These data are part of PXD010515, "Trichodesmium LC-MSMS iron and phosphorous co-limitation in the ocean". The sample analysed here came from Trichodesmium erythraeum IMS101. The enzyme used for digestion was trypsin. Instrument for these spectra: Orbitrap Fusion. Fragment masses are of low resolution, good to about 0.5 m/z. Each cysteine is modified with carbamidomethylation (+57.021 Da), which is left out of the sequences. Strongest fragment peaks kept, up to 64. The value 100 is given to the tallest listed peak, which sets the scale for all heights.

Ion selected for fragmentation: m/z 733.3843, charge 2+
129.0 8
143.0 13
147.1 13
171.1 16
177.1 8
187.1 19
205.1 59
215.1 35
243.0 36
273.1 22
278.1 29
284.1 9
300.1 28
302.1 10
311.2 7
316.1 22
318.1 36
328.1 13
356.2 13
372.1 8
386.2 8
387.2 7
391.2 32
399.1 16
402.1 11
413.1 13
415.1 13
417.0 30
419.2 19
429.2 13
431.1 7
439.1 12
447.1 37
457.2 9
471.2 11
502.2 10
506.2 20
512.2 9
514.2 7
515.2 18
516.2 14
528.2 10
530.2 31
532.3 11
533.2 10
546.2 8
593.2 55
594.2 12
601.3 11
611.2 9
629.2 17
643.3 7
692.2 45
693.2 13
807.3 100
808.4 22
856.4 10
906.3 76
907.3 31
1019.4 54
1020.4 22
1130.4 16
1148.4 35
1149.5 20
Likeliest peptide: FGLELVDVSDLMK
Estimated confidence: 0.99
Modified residues: none; Mass error: +0.4 ppm; Backbone bonds with an ion: 11 of 12; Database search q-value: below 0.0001; Protein's organism: Trichodesmium erythraeum; Order not fixed by the main ion series: F1-G2
Peaks accounted for:
807.3,y7
906.3,y8
205.1,b2
593.2,y5
1019.4,y9
692.2,y6
447.1,b4
318.1,b3
1148.4,y10
391.2,y3
907.3,y8 iso1
278.1,y2
300.1,b3-H2O
808.4,y7 iso1
1020.4,y9 iso1
1149.5,y10 iso1
506.2,y4
187.1,b2-H2O
419.2,a4
429.2,b4-H2O
693.2,y6 iso1
147.1,y1
594.2,y5 iso1
532.3,a5
129.0,y1-H2O
177.1,a2